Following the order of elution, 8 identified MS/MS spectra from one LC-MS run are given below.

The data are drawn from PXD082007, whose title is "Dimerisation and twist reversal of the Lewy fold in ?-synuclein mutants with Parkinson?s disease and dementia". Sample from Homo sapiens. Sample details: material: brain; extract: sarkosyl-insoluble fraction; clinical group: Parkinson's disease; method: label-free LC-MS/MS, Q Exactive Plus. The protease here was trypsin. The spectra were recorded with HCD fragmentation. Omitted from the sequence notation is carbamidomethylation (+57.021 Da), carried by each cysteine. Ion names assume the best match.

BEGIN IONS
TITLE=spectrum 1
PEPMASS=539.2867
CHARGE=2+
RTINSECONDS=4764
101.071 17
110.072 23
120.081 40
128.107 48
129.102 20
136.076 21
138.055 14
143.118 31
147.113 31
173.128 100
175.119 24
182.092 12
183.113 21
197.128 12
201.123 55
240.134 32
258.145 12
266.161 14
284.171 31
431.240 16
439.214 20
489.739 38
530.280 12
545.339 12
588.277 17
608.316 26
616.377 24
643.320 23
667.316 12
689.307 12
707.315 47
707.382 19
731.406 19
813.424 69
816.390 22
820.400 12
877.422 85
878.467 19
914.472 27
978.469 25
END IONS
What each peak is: y1 = 175.119, y5 = 608.316, y6 = 707.382, parent-H2O^2 = 530.280, immonium Q = 101.071, immonium F = 120.081
Likeliest peptide: ELQVFSAQR
Assignment confidence: highly likely, 90%
Next best: n/a

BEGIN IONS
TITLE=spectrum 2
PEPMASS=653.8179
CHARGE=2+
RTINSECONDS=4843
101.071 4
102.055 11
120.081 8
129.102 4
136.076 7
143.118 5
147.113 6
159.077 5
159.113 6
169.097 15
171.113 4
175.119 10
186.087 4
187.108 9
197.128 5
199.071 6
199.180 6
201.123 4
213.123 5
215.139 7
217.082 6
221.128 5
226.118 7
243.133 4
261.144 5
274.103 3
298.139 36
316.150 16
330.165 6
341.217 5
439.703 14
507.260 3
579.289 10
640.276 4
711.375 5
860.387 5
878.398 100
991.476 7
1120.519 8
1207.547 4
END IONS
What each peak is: y1 = 175.119, y4 = 579.289, y7 = 878.398, y7^2 = 439.703, y8 = 991.476, y9 = 1120.519, y10 = 1207.547, b2 = 187.108, b3 = 316.150, y7-H2O = 860.387, b2-H2O = 169.097, b3-H2O = 298.139, a2 = 159.113, SE-H2O internal = 199.071, EL-CO internal = 215.139, SE internal = 217.082, EL internal = 243.133, SEL internal = 330.165, immonium Q = 101.071, immonium E = 102.055, immonium F = 120.081
Likeliest peptide: VSELPSDFQER
Assignment confidence: almost certain, 99%
Next best: n/a

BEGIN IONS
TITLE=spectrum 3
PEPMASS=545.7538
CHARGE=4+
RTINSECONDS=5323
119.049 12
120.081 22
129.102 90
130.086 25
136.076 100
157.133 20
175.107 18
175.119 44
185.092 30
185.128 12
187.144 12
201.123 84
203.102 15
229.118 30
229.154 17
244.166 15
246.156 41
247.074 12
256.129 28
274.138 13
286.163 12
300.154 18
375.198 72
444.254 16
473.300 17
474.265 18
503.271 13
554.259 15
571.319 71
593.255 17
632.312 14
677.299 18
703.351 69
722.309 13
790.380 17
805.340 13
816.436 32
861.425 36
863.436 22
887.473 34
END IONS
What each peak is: y1 = 175.119, y2 = 246.156, y3 = 375.198, y4 = 474.265, y5 = 571.319, y5^2 = 286.163, b4 = 554.259, b13^2 = 805.340, b6-NH3 = 722.309, b10-NH3^2 = 593.255, VEA internal = 300.154, immonium F = 120.081, immonium Y = 136.076
Likeliest peptide: KFYDANYDGKEYDPVEAR
Assignment confidence: highly likely, 90%
Next best: n/a

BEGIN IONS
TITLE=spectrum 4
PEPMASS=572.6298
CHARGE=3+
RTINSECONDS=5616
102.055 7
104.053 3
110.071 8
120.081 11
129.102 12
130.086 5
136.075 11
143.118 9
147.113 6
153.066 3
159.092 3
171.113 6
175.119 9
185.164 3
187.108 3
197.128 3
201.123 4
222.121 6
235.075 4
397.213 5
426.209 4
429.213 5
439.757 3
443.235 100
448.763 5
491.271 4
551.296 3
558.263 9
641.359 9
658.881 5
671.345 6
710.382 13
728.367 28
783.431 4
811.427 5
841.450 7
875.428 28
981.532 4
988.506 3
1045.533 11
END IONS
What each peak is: y1 = 175.119, y4 = 443.235, y4^2 = 222.121, y5 = 558.263, y6 = 671.345, y7 = 728.367, y8 = 841.450, b5 = 641.359, b7 = 875.428, b8 = 988.506, b9 = 1045.533, y4-NH3 = 426.209, b6-H2O = 710.382, b7-CH4SO = 811.427, b7-H2O^2 = 429.213, b9-CH4SO = 981.532, parent-CH4SO^3 = 551.296, IG-CO internal = 143.118, IG internal = 171.113, SM(ox) internal = 235.075, immonium E = 102.055, immonium M = 104.053
Likeliest peptide: IRELESM(ox)IGIDPGNR
Assignment confidence: almost certain, 99%
Next best: n/a

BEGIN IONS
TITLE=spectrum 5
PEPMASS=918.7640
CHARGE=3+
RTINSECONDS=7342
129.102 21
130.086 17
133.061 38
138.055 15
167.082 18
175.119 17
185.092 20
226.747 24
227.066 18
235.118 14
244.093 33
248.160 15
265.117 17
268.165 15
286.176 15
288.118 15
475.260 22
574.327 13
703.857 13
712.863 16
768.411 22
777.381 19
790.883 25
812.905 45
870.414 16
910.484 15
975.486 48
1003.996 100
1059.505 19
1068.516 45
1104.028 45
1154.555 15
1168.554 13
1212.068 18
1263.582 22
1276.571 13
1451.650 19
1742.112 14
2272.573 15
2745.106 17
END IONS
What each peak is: y1 = 175.119, y15^2 = 777.381, y16^2 = 812.905, y17^2 = 870.414, y19^2 = 975.486, y20^2 = 1003.996, y21^2 = 1068.516, y22^2 = 1104.028, y23^2 = 1168.554, y24^2 = 1212.068, y21-H2O^2 = 1059.505, b2-H2O = 185.092, GPL internal = 268.165, SEA internal = 288.118
Likeliest peptide: TTESEAEGPLDAPRPGPAMAGPLSSCR
Assignment confidence: highly likely, 90%
Next best: n/a

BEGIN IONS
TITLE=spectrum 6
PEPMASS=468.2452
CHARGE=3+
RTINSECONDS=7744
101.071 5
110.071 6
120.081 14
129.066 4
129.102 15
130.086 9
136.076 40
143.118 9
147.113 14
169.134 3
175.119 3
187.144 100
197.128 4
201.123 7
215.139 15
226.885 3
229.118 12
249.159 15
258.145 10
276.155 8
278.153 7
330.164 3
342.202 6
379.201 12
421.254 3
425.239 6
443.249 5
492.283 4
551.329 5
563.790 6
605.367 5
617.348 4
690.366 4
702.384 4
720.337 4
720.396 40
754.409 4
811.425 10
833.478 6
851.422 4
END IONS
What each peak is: y1 = 147.113, y2 = 276.155, y5 = 617.348, y6 = 754.409, y7 = 811.425, y10^2 = 563.790, y1-H2O = 129.102, y1-NH3 = 130.086, y2-H2O = 258.145, a2 = 249.159, LLD internal = 342.202, IGHL internal = 421.254, immonium H = 110.071, immonium Y = 136.076
Likeliest peptide: LYSDIGHLLDEK
Assignment confidence: almost certain, 99%
Next best: n/a

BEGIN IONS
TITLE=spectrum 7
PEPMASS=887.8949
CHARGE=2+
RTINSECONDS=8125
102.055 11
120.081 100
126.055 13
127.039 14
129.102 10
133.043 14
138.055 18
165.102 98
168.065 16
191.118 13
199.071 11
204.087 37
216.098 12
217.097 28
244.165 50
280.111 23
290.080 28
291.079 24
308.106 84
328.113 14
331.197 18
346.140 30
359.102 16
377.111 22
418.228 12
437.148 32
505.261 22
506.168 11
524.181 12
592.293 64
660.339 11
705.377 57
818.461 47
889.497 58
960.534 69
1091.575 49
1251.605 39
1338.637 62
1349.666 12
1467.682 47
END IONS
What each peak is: y2 = 244.165, y3 = 331.197, y4 = 418.228, y5 = 505.261, y6 = 592.293, y7 = 705.377, y8 = 818.461, y9 = 889.497, y10 = 960.534, y11 = 1091.575, y12 = 1251.605, y13 = 1338.637, y14 = 1467.682, b2 = 308.106, b3 = 437.148, b4 = 524.181, y1-H2O = 129.102, b4-H2O = 506.168, a2 = 280.111, CE internal = 290.080, CES-H2O internal = 359.102, CES internal = 377.111, immonium E = 102.055, immonium F = 120.081, immonium C(cam) = 133.043
Likeliest peptide: FCESCMAALLSSSSPK
Assignment confidence: almost certain, 99%
Next best: n/a

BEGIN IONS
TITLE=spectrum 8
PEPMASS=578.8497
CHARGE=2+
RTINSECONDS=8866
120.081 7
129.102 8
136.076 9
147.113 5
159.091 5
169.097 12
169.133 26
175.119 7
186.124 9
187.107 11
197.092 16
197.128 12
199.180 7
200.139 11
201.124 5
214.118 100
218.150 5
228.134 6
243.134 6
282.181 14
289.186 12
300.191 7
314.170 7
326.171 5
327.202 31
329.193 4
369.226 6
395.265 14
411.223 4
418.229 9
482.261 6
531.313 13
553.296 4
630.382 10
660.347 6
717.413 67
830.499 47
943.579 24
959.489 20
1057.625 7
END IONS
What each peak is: y1 = 147.113, y2 = 218.150, y3 = 289.186, y4 = 418.229, y5 = 531.313, y6 = 630.382, y7 = 717.413, y8 = 830.499, y9 = 943.579, y10 = 1057.625, b2 = 214.118, b3 = 327.202, y1-H2O = 129.102, y2-H2O = 200.139, y2-NH3 = 201.124, b2-NH3 = 197.092, a2 = 186.124, SV-H2O internal = 169.097, SV internal = 187.107, NL internal = 228.134, LE internal = 243.134, LSV-H2O internal = 282.181, LSV internal = 300.191, LEA internal = 314.170
Likeliest peptide: VNLLSVLEAAK
Assignment confidence: almost certain, 99%
Next best: n/a